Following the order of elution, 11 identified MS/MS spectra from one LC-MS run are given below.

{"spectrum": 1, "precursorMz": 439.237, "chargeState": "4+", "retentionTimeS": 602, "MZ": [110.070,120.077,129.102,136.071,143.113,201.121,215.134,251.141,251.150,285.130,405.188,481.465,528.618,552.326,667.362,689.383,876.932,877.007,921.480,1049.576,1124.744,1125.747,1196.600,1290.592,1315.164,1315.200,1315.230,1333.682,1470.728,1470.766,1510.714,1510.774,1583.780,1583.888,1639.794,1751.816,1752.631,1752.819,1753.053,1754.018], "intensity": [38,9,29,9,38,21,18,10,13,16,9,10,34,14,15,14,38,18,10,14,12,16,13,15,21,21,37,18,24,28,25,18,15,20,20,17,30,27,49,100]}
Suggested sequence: GIIHHFKTMHRYTL
Probability correct: 99%
Peaks accounted for:
  552.326 y4
  689.383 y5 +H
  921.480 y7 +TM
  1049.576 y8 +K
  1196.600 y9 +F
  1333.682 y10 +H
  667.362 y10 2+
  1470.728 y11 +H
  1583.780 y12 +I
  528.618 y12 3+
  215.134 y2-H2O
  143.113 a2
  110.070 immonium H

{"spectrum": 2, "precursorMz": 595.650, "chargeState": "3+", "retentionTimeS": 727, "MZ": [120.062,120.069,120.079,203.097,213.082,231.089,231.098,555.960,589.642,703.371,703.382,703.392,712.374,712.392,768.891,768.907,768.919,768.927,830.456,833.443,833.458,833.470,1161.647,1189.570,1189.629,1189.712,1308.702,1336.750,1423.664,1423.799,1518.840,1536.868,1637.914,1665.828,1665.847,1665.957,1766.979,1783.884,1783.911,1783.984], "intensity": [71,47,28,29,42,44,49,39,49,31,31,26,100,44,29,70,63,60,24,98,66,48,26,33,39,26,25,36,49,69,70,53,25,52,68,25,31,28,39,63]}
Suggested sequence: FDNKAHSGRIPISLET
Probability correct: 90%
Peaks accounted for:
  120.069 y1 +T
  1637.914 y15
  1336.750 b12
  1423.799 b13 +S
  712.374 b13 2+
  1536.868 b14 +L
  768.919 b14 2+
  1665.847 b15 +E
  833.443 b15 2+
  231.098 y2-H2O
  703.371 b13-H2O 2+
  1518.840 b14-H2O
  589.642 precursor-H2O 3+
  120.079 immonium F

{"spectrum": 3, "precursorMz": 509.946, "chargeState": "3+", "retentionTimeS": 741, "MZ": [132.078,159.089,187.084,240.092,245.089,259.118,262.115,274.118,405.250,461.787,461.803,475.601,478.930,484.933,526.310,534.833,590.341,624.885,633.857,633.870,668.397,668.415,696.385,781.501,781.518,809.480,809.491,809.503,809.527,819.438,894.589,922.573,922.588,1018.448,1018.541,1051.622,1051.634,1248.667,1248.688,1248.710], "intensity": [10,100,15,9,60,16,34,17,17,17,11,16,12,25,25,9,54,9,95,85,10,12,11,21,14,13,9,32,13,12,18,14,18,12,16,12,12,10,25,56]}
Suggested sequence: GPKGRTVIIEQSWG
Probability correct: 90%
Peaks accounted for:
  262.115 y2 +WG
  809.503 b8
  405.250 b8 2+
  922.588 b9 +I
  461.803 b9 2+
  1051.622 b10 +E
  526.310 b10 2+
  590.341 b11 2+ +Q
  633.857 b12 2+ +S
  1248.710 b12-H2O
  781.501 a8
  894.589 a9
  274.118 internal-SW
  159.089 immonium W

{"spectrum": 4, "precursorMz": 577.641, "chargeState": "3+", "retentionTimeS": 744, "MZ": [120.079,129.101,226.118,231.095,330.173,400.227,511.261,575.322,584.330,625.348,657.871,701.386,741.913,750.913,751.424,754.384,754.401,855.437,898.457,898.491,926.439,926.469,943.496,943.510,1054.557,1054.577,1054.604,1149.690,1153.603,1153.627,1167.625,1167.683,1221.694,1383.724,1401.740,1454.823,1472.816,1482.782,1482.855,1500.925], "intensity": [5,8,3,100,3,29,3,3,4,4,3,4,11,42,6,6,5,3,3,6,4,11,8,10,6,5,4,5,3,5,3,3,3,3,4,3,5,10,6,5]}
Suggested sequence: RKDPQETAKLFSVPD
Probability correct: 99%
Peaks accounted for:
  231.095 y2 +PD
  330.173 y3 +V
  400.227 b3 +RKD
  625.348 b5 +PQ
  754.384 b6 +E
  855.437 b7 +T
  926.469 b8 +A
  1054.557 b9 +K
  1167.625 b10 +L
  584.330 b10 2+
  657.871 b11 2+ +F
  1401.740 b12 +S
  701.386 b12 2+
  750.913 b13 2+ +V
  575.322 b10-H2O 2+
  1383.724 b12-H2O
  1482.782 b13-H2O
  741.913 b13-H2O 2+
  226.118 internal-PQ
  120.079 immonium F
  751.424 b13 2+ isotope

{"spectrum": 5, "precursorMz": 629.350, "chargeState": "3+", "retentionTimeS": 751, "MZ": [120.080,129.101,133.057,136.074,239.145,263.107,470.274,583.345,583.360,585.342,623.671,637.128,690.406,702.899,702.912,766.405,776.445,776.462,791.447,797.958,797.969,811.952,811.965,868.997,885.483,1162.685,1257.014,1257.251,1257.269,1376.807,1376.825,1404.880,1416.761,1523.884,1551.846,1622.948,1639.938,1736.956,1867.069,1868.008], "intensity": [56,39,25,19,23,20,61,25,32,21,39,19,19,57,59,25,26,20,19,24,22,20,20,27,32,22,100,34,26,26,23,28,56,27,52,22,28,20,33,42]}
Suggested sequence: VVRDLVRQGRLEFANGG
Probability correct: 90%
Peaks accounted for:
  133.057 y2 +GG
  1416.761 y13
  766.405 y14 2+ +D
  470.274 b4
  583.360 b5 +L
  1639.938 b14
  885.483 y16-NH3 2+
  1162.685 b10-NH3
  702.912 b12-NH3 2+
  1551.846 b13-NH3
  776.445 b13-NH3 2+
  1622.948 b14-NH3
  811.965 b14-NH3 2+
  1736.956 b15-NH3
  868.997 b15-NH3 2+
  623.671 precursor-NH3 3+
  120.080 immonium F

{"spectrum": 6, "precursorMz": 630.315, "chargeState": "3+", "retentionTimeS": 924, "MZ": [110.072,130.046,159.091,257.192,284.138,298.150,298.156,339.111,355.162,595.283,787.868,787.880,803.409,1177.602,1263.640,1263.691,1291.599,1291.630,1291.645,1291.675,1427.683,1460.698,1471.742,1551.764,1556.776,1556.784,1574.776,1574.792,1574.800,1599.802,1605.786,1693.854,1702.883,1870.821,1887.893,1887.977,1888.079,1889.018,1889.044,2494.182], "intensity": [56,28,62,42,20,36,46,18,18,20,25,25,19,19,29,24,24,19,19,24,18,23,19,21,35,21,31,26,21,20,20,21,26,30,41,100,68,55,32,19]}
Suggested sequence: WKNFVDTVRDTTAAHQ
Probability correct: 90%
Peaks accounted for:
  284.138 y2 +HQ
  355.162 y3 +A
  1460.698 y13
  1574.776 y14 +N
  787.880 y14 2+
  1702.883 y15 +K
  1605.786 b14
  803.409 b14 2+
  130.046 y1-NH3
  1556.776 y14-H2O
  298.156 b2-NH3
  110.072 immonium H
  159.091 immonium W

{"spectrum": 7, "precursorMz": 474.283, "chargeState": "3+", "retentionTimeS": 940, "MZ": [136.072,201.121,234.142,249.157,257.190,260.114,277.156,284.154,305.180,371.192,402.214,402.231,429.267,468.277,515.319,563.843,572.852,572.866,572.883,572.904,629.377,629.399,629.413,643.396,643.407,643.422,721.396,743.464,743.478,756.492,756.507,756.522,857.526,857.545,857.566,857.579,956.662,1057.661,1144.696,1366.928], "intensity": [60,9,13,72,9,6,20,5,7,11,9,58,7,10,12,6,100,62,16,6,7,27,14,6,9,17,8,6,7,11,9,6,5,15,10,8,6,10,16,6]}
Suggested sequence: YLSTVTIKIPASK
Probability correct: 99%
Peaks accounted for:
  234.142 y2 +SK
  305.180 y3 +A
  402.231 y4 +P
  515.319 y5 +I
  643.407 y6 +K
  756.492 y7 +I
  857.545 y8 +T
  429.267 y8 2+
  1057.661 y10 +TV
  1144.696 y11 +S
  572.852 y11 2+
  629.399 y12 2+ +L
  277.156 b2 +YL
  563.843 y11-H2O 2+
  629.377 b12-NH3 2+
  136.072 a1
  249.157 a2
  468.277 precursor-H2O 3+
  201.121 internal-LS

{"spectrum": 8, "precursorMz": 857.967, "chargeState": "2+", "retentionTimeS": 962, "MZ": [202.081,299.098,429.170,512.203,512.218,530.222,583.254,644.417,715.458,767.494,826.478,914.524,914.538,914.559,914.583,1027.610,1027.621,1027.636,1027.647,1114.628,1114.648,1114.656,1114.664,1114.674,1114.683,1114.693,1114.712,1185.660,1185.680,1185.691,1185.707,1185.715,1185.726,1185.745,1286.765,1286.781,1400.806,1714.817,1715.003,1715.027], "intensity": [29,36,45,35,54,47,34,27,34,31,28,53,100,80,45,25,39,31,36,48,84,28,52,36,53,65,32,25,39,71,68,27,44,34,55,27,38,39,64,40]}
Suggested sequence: [Acetyl]-ASNNTASIAQARKLVE
Probability correct: 99%
Peaks accounted for:
  644.417 y5
  715.458 y6 +A
  914.538 y8 +AQ
  1027.621 y9 +I
  1114.656 y10 +S
  1185.691 y11 +A
  1286.765 y12 +T
  1400.806 y13 +N
  429.170 b4
  530.222 b5 +T
  826.478 y7-NH3
  512.203 b5-H2O
  583.254 b6-H2O

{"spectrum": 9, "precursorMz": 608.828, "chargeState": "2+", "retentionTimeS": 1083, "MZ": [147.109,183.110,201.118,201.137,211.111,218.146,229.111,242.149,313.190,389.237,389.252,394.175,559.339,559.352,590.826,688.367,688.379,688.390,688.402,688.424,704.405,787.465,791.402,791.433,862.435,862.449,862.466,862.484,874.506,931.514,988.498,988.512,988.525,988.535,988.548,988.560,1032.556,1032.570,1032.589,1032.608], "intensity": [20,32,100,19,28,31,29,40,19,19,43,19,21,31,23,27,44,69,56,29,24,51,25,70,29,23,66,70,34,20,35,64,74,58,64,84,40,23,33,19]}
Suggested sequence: EVGGSVEDLIAK
Probability correct: 99%
Peaks accounted for:
  147.109 y1 +K
  218.146 y2 +A
  559.339 y5 +DLI
  688.390 y6 +E
  787.465 y7 +V
  874.506 y8 +S
  931.514 y9 +G
  988.535 y10 +G
  229.111 b2 +EV
  211.111 b2-H2O
  201.118 a2

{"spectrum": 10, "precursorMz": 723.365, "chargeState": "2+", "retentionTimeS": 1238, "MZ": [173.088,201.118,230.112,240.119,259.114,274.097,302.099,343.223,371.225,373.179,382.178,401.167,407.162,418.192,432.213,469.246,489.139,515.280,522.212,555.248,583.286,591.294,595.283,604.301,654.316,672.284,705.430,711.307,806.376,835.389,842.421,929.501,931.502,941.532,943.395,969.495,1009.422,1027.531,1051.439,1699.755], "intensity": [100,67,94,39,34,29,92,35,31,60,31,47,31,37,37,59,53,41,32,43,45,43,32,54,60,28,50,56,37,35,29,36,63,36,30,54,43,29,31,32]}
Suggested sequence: DEGVATVGLVSSTGPG
Probability correct: 90%
Peaks accounted for:
  173.088 y2 +PG
  230.112 y3 +G
  418.192 y5 +ST
  604.301 y7 +VS
  302.099 b3 +DEG
  401.167 b4 +V
  842.421 b9
  1027.531 y12-H2O
  555.248 b6-H2O
  654.316 b7-H2O
  274.097 a3
  371.225 internal-VATV

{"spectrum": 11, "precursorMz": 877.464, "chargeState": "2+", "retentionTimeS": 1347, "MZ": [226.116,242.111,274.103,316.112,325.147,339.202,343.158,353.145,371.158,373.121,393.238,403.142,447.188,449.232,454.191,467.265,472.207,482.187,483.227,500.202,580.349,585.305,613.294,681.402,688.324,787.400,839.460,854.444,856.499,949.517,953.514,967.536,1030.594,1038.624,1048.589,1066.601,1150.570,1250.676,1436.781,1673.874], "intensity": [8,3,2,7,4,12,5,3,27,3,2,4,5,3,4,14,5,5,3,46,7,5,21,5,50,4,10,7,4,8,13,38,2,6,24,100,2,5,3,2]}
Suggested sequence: LPQLQTSAQVPSGEEIG
Probability correct: 99%
Peaks accounted for:
  688.324 y7
  787.400 y8 +V
  339.202 b3 +LPQ
  580.349 b5 +LQ
  681.402 b6 +T
  839.460 b8 +SA
  967.536 b9 +Q
  1066.601 b10 +V
  1250.676 b12 +PS
  1436.781 b14 +GE
  949.517 b9-H2O
  1048.589 b10-H2O
  274.103 internal-SGE
  371.158 internal-PSGE
  467.265 internal-PQLQ
  500.202 internal-PSGEE
  613.294 internal-PSGEEI

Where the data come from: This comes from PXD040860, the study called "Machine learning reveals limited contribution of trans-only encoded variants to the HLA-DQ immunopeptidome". The sample derives from Homo sapiens. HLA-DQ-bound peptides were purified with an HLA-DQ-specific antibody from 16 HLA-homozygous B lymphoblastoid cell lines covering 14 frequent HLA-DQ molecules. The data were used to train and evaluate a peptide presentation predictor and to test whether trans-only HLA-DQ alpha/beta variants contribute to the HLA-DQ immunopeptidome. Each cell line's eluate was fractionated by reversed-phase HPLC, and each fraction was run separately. Experimental condition: run type: fraction series; strain: IHW09060; material: HLA-homozygous B lymphoblastoid cells; medium: RPMI with 15% fetal bovine serum and sodium pyruvate; extract: HLA-DQ-bound peptides (SPVL3 antibody affinity eluate); fraction: RP-HPLC fraction 20. Digestion: none; peptides measured without protease treatment. The instrument used was TripleTOF 5600.